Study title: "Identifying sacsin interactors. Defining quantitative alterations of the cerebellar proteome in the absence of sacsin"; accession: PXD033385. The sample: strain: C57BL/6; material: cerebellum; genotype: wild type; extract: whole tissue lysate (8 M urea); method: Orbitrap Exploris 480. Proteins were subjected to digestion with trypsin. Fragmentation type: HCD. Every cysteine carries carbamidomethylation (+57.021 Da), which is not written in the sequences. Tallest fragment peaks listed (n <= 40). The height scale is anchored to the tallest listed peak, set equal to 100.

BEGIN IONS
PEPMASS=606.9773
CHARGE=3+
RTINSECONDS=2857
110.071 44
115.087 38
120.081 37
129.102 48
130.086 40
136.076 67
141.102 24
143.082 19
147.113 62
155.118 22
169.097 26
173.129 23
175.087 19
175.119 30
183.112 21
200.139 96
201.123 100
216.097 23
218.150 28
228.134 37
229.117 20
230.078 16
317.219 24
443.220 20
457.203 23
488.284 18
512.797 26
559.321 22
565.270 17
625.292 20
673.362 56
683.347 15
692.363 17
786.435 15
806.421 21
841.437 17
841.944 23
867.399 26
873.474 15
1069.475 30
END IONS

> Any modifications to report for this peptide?
No modifications to list.

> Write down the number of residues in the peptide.
17 amino acid residues.

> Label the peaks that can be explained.
y1 +R (175.12) | y4 +EAI (488.28) | y5 +A (559.32) | y6 +N (673.36) | y7 +L (786.44) | y8 +S (873.47) | b2 +SQ (216.10) | b4 +NI (443.22)

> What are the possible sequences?
SQNIITDSSSLNAEAIR 0.99

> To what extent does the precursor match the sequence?
From the calculated m/z, 606.9779, an error of -1.0 ppm follows.

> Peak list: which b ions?
b2 and b4.

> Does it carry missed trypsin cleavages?
The peptide contains none.